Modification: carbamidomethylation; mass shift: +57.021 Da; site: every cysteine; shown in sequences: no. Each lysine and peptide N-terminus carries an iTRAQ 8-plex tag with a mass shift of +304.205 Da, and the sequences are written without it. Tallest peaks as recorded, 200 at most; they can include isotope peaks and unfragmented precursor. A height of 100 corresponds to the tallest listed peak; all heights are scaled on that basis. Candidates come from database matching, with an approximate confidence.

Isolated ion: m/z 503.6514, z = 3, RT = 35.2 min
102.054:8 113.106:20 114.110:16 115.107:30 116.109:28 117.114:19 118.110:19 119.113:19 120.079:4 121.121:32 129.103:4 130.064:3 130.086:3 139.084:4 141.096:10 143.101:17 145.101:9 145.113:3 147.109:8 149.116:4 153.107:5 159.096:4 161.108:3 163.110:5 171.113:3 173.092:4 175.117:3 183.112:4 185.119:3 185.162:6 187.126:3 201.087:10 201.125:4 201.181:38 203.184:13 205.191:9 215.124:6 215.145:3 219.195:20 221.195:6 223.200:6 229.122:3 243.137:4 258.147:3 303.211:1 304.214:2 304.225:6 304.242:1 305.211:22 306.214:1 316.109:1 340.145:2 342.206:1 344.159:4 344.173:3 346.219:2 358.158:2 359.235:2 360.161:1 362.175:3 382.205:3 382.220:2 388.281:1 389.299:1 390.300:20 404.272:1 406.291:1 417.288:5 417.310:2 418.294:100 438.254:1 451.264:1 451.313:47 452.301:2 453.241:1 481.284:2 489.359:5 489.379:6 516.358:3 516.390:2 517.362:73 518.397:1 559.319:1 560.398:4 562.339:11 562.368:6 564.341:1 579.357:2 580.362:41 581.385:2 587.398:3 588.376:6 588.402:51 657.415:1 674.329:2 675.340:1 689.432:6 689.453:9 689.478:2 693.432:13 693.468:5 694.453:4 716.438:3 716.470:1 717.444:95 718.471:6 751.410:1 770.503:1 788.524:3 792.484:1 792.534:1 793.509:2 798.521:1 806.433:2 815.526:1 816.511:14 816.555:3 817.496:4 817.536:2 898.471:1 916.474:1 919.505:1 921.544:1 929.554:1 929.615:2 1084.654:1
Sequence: LVAEVLEK
Assignment confidence: near certain
PTMs: only the fixed ones | Precursor mass error: -7.4 ppm | Intensity explained: 66% | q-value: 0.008 | Precursor neutral mass: 1507.932 Da | Residues the ladder does not order: none
Fragment annotation: 102.05 -> imm. E; 113.11 -> tag reporter; 114.11 -> tag reporter; 115.11 -> tag reporter; 116.11 -> tag reporter; 117.11 -> tag reporter; 118.11 -> tag reporter; 119.11 -> tag reporter; 121.12 -> tag reporter; 171.11 -> internal VA; 173.09 -> internal AE-CO; 201.09 -> internal AE; 305.21 -> cleaved tag; 306.21 -> cleaved tag 13C; 390.30 -> a1; 418.29 -> b1; 451.31 -> y1; 489.38 -> a2; 517.36 -> b2; 560.40 -> a3; 562.34 -> y2-H2O; 580.36 -> y2; 588.40 -> b3; 689.45 -> a4; 693.43 -> y3; 717.44 -> b4; 816.51 -> b5; 921.54 -> y5; 929.62 -> b6

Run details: The sample was prepared from Arachis hypogaea. The sample: run type: fraction series; material: shell; extract: high-pH reversed-phase peptide fraction; itraq channels: mixed treatment conditions. Enzyme used for proteolysis: trypsin. Instrument of acquisition: TripleTOF 5600.